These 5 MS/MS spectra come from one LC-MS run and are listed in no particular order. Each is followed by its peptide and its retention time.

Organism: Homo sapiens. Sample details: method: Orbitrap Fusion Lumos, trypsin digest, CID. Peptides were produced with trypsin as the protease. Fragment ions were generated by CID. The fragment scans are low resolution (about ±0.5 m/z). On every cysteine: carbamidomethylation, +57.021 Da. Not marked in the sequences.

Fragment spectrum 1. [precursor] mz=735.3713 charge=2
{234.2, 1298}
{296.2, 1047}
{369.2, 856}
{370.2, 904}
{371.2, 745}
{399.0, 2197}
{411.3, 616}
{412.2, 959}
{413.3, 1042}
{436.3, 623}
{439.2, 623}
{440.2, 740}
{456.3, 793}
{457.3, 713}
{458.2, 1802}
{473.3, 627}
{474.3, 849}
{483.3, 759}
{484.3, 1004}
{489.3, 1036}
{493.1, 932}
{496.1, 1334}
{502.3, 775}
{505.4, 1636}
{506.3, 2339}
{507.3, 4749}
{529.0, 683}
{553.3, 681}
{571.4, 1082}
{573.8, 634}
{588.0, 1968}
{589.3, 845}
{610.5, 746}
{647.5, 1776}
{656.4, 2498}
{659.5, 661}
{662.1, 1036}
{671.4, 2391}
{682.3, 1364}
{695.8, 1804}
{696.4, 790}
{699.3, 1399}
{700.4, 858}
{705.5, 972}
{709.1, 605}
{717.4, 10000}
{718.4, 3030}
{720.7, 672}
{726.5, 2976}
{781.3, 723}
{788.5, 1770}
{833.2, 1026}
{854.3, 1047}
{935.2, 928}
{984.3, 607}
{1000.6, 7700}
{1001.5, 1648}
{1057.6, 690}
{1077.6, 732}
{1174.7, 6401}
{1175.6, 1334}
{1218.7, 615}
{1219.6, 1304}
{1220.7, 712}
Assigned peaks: y(4) (489.3); y(6) +GI (659.5); y(7) +E (788.5); y(9)++ +SD (496.1); y(10) +S (1077.6); y(11) +P (1174.7); y(11)++ (588.0); y(12)++ +H (656.4); b(3) +GTH (296.2); b(7) (682.3); parent-H2O++ (726.5); y(11) 13C (1175.6)
Best match: GTHPSSDEGIVSRK
Probability: 99%
Eluted at 16.7 min

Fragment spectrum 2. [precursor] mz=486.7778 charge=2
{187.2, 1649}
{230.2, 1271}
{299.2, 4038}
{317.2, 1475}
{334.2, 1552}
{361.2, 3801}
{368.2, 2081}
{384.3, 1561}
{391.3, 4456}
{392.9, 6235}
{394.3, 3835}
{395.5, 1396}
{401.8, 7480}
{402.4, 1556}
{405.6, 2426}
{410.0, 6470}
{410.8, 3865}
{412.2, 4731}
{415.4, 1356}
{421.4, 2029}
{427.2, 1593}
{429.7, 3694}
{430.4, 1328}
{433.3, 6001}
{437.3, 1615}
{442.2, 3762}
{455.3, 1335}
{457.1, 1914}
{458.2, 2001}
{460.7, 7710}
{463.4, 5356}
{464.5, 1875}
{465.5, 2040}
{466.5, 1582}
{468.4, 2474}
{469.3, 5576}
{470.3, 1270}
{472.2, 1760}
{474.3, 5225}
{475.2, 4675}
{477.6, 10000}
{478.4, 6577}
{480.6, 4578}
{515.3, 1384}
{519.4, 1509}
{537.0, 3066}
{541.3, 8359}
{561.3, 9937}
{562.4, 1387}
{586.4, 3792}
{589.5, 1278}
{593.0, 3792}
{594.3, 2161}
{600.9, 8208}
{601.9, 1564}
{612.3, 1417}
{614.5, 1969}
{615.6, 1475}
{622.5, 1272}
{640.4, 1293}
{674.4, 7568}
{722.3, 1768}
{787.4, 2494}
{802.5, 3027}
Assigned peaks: y(3) +ADR (361.2); y(4) +I (474.3); y(5) +S (561.3); y(6) +L (674.4); y(7) +Q (802.5); y(7)++ (401.8); y(8)++ +A (437.3); b(3) +VAQ (299.2); b(4) +L (412.2); b(4)-H2O (394.3); b(6)-H2O (594.3); a(4) (384.3); parent-H2O++ (477.6); y(5) 13C (562.4)
Best match: VAQLSIADR
Probability: 99%
Eluted at 32.4 min

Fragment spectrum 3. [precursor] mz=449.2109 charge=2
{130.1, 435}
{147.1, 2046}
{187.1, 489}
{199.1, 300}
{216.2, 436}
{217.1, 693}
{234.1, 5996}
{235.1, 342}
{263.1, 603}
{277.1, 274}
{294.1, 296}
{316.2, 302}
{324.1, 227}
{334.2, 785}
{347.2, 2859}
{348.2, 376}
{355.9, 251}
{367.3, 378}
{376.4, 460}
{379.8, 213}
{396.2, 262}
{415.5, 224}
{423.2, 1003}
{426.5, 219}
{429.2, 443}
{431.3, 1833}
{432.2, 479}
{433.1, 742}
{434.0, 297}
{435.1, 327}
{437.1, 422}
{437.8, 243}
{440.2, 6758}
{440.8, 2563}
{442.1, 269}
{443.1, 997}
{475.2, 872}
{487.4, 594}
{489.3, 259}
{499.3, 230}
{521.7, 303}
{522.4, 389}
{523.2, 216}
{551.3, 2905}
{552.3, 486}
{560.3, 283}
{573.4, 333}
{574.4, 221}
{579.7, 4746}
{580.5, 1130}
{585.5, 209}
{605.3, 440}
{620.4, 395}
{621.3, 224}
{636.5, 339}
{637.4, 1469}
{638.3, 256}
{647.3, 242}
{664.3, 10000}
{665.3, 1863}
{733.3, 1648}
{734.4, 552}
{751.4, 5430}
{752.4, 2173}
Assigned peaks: y(1) +Q (147.1); y(2) +S (234.1); y(3) +L (347.2); y(4) +Q (475.2); b(2) +YC (324.1); b(3) +V (423.2); b(4) +Q (551.3); b(5) +L (664.3); b(6) +S (751.4); y(1)-NH3 (130.1); y(2)-H2O (216.2); y(2)-NH3 (217.1); b(5)-NH3 (647.3); b(6)-H2O (733.3); parent-H2O++ (440.2); b(4) 13C (552.3); b(5) 13C (665.3); b(6) 13C (752.4)
Best match: YCVQLSQ
Probability: 99%
Eluted at 43.6 min

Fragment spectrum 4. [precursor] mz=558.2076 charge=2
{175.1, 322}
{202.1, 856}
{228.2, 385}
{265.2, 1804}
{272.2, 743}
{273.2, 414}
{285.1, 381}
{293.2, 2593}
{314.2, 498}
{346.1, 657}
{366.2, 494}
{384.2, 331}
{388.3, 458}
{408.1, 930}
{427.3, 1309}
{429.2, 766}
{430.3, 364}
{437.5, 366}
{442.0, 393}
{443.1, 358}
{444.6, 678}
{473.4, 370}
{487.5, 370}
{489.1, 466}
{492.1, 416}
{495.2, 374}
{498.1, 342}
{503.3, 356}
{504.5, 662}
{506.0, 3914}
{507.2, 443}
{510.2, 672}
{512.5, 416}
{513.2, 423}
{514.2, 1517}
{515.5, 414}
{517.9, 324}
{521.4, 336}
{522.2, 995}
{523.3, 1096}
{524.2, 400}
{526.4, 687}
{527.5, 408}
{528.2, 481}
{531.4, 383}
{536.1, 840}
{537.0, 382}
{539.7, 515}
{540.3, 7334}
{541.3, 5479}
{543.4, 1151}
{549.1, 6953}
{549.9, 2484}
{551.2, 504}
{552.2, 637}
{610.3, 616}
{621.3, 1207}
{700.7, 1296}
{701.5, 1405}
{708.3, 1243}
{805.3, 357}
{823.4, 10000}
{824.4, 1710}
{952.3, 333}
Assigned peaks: y(1) +R (175.1); y(5) (621.3); y(6) +S (708.3); y(7) +D (823.4); y(8) +E (952.3); b(2) +YE (293.2); b(3) +D (408.1); b(4) +S (495.2); b(5) +D (610.3); y(2)-NH3 (272.2); y(7)-H2O (805.3); a(2) (265.2); parent-H2O++ (549.1); y(7) 13C (824.4)
Best match: YEDSDCGNR
Probability: 99%
Eluted at 12.8 min

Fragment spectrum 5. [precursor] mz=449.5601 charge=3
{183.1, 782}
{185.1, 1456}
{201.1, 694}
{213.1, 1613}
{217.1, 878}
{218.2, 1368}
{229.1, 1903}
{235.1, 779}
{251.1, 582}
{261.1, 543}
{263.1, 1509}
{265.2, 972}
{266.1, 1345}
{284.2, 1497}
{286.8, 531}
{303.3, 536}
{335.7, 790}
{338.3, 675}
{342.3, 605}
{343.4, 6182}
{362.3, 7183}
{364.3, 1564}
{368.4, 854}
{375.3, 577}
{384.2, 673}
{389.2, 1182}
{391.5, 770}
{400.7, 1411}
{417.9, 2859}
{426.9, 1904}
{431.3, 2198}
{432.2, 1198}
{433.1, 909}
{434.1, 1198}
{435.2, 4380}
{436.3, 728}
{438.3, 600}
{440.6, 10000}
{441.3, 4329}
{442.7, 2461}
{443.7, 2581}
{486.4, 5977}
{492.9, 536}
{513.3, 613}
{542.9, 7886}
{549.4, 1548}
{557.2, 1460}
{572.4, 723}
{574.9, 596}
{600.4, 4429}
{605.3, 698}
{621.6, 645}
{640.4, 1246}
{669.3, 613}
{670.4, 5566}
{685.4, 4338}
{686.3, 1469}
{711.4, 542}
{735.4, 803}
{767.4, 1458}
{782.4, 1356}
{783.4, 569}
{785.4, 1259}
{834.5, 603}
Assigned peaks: y(2) +YR (338.3); y(3) +P (435.2); y(3)++ (218.2); y(4) +H (572.4); y(4)++ (286.8); y(5) +Y (735.4); y(5)++ (368.4); y(6) +V (834.5); y(6)++ (417.9); y(7)++ +H (486.4); y(8)++ +I (542.9); y(8)+++ (362.3); y(9)++ +D (600.4); y(9)+++ (400.7); b(2) +FD (263.1); b(4) +IH (513.3); a(2) (235.1); parent-H2O+++ (443.7); y(3) 13C (436.3)
Best match: FDIHVYHPYR
Probability: 99%
Eluted at 45.7 min